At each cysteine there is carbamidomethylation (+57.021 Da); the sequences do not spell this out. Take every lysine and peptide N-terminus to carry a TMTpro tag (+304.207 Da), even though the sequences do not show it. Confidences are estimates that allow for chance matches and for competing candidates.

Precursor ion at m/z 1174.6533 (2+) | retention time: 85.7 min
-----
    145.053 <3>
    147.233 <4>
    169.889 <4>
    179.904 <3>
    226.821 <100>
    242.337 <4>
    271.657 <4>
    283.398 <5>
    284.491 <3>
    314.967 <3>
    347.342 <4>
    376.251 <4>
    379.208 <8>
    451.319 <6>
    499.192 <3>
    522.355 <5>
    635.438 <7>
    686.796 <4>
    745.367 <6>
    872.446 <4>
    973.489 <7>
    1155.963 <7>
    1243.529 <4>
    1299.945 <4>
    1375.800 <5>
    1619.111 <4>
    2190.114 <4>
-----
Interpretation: AGEFYTPSEVSQLLAK
Estimated confidence: high
Not ruled out: none close
PTMs: only the fixed ones; Elemental formula: C95[13C]14H172N20[15N]4O32; Theoretical neutral mass: 2347.2921 Da; Cleavages seen: 6 of 15; Stretches of unproven order: G2-Y5, P7-L13
Labelled peaks:
  376.251 b1
  451.319 y1
  522.355 y2
  635.438 y3
  872.446 b5
  973.489 b6
  1375.800 y10

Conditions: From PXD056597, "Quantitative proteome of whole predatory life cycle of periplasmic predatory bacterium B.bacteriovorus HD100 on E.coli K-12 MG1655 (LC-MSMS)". Sample from Bdellovibrio bacteriovorus HD100. The sample: strain: HD100 and K-12 MG1655; material: cell pellet; genotype: wild type; medium: Ca/HEPES buffer. For digestion, trypsin was used. Recorded on Orbitrap Fusion Lumos.